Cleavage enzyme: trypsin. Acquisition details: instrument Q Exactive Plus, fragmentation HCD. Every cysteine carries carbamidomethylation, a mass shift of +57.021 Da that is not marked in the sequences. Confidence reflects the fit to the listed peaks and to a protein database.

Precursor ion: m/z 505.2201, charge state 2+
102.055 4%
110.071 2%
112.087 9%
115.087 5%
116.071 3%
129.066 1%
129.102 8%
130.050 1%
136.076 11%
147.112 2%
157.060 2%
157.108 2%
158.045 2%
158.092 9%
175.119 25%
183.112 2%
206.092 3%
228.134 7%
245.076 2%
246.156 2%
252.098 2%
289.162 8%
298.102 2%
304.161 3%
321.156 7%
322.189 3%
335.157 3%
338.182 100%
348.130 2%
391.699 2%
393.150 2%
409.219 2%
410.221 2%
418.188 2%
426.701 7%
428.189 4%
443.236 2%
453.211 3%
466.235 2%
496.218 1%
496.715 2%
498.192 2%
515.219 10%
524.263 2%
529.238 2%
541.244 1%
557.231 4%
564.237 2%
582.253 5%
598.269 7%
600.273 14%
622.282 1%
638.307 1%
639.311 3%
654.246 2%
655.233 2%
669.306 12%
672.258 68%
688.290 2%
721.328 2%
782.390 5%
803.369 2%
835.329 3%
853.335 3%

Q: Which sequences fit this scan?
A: (+27.99)-ENREDYR
Confidence: 85%
Competing matches: none close

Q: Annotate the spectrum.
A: 338.182 y2, 672.258 b5, 175.119 y1, 136.076 Y immonium, 515.219 internal-NRED, 112.087 R-NH3 immonium, 158.092 y1-NH3, 321.156 y2-NH3, 426.701 y6 2+, 582.253 y4, 428.189 b3, 102.055 E immonium, 557.231 b4, 453.211 y3, 835.329 b6, 529.238 a4, 654.246 b5-H2O, 418.188 y6-NH3 2+, 245.076 internal-ED, 655.233 b5-NH3, 157.108 y1-H2O, 721.328 y5-NH3, 564.237 y4-H2O, 158.045 b1, 130.050 a1, 496.218 parent-H2O 2+